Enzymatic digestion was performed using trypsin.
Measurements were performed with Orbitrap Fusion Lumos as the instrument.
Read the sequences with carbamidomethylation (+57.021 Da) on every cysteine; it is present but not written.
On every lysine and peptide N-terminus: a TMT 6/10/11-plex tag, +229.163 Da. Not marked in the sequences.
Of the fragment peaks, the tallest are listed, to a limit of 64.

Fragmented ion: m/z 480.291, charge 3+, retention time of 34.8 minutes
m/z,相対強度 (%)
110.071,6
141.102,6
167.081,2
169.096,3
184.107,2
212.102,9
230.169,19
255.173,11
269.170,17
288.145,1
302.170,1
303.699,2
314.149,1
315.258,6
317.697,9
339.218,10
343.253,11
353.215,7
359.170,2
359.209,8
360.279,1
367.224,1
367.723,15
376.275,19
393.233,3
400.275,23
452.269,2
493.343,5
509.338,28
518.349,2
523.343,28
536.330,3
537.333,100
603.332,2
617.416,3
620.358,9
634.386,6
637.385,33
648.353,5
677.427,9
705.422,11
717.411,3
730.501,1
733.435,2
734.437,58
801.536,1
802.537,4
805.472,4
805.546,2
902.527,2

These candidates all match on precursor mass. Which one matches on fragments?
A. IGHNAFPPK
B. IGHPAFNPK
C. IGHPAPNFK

Answer: C

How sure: confident, 99%
Assignments: 537.333 is b3 | 734.437 is y4 | 637.385 is y3 | 523.343 is y2 | 509.338 is a3 | 400.275 is b2 | 376.275 is y1 | 230.169 is cleaved tag | 269.170 is b3^2 | 367.723 is y4^2 | 343.253 is b1 | 705.422 is b5 | 212.102 is internal PN | 677.427 is a5 | 620.358 is y3-NH3 | 317.697 is b4^2 | 359.209 is y4-NH3^2 | 353.215 is b5^2 | 315.258 is a1 | 634.386 is b4 | 141.102 is internal PA-CO | 110.071 is immonium H | 805.472 is y5 | 717.411 is y4-NH3 | 169.096 is internal PA | 184.107 is internal PN-CO | 902.527 is y6 | 359.170 is internal PNF